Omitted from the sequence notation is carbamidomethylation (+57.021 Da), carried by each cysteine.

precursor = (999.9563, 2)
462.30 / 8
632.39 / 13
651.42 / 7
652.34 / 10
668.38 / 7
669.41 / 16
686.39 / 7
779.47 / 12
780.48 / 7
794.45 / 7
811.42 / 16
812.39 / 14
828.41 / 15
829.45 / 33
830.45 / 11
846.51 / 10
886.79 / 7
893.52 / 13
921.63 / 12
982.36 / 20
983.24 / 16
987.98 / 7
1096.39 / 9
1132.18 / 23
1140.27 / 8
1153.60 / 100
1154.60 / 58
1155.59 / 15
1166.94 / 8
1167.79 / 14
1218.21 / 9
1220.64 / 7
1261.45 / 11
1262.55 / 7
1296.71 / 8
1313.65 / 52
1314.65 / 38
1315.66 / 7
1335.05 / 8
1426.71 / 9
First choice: GTWNNLCPYNFGIDEAK, high
Chemical formula: C89H127N23O28S | Theoretical neutral mass: 1997.8942 Da | Precursor mass error: +1.9 ppm | Bond coverage: 7 of 16 | Protein: Deleted in malignant brain tumors 1 protein (CGI_10020474, K1QLK7) | Species: Magallana gigas | Observed mass: 1997.898 Da
Peak annotations:
462.30: y4
632.39: y6
779.47: y7
893.52: y8
1153.60: y10
1313.65: y11
1426.71: y12
686.39: b6
846.51: b7
1220.64: b10
1296.71: y11-NH3
668.38: b6-H2O
669.41: b6-NH3
828.41: b7-H2O
829.45: b7-NH3
780.48: y7 isotope
830.45: b7-NH3 isotope
1154.60: y10 isotope
1314.65: y11 isotope

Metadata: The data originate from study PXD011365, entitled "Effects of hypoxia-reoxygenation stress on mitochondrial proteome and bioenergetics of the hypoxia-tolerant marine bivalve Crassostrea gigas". Sample species: Magallana gigas. Conditions of this sample: material: gill mitochondria; extract: phosphoprotein-enriched mitochondrial proteins. Digestion protease: trypsin. Fragment tolerance: 0.5 m/z.